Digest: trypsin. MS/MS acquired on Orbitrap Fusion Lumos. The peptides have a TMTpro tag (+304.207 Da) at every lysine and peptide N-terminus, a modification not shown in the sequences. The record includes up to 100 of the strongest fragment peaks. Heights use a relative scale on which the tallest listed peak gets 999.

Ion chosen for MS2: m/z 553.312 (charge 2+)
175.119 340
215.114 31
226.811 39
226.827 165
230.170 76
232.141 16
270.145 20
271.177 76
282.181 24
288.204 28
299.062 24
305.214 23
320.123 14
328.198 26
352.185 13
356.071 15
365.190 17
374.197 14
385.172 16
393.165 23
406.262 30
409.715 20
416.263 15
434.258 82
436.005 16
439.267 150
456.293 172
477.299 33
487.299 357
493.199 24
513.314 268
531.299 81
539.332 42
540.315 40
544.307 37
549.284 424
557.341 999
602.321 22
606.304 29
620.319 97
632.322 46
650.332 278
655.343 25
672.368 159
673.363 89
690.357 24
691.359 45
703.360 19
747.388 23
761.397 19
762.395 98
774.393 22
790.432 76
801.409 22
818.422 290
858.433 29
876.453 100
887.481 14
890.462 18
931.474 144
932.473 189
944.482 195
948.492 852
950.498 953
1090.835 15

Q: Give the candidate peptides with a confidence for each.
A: EDTPAIR
Probability: 99%

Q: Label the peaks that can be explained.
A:
- y1+, 175.119
- internal TPA, 270.145
- y2-NH3+, 271.177
- internal PAI, 282.181
- y2+, 288.204
- intact tag, 305.214
- internal DTPA, 385.172
- a1+, 406.262
- b1+, 434.258
- y4-NH3+, 439.267
- y4+, 456.293
- y5-H2O+, 539.332
- y5-NH3+, 540.315
- precursor-H2O++, 544.307
- b2+, 549.284
- y5+, 557.341
- b3-H2O+, 632.322
- b3+, 650.332
- y6-NH3+, 655.343
- y6+, 672.368
- b4+, 747.388
- a5+, 790.432
- b5+, 818.422
Looks chimeric with: EADAALGR [z=2] - y2+ 232.141, y4+ 416.263, y5+ 487.299, b3+ 620.319, y7+ 673.363, b4+ 691.359, b5+ 762.395